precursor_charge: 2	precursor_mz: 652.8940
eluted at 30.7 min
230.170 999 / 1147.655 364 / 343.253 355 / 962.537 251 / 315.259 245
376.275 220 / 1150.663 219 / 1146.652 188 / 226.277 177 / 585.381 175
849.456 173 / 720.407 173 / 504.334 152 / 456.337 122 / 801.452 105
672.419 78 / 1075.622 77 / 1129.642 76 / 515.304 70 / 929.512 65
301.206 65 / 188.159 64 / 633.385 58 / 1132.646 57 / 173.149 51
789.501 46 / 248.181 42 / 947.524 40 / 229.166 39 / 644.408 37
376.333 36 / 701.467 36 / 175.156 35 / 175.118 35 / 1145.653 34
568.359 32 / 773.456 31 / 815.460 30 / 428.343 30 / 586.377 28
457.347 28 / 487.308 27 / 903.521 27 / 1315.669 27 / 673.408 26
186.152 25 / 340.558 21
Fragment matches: 230.170 is tag ion; 315.259 is a(1); 343.253 is b(1); 376.275 is y(1); 428.343 is a(2); 456.337 is b(2); 487.308 is y(2)-NH3; 504.334 is y(2); 585.381 is b(3); 633.385 is y(3); 672.419 is b(4); 720.407 is y(4); 773.456 is a(5); 801.452 is b(5); 849.456 is y(5); 929.512 is b(6); 962.537 is y(6)
Plausible peptides:
  (tmt)-IIESEQK(tmt) (confidence 0.99)
Formula: C52[13C]8H103N11[15N]2O18
Theoretical neutral mass: 1303.7753 Da
Precursor mass error: -1.4 ppm
Matched intensity: 62%
Bonds covered: 6 of 6
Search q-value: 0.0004
Taxon: Homo sapiens
Observed mass: 1303.773 Da

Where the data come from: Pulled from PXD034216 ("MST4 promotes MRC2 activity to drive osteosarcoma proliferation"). Derived from Homo sapiens. The peptides result from digestion with trypsin. MS instrument: Orbitrap Fusion | fragmentation: HCD.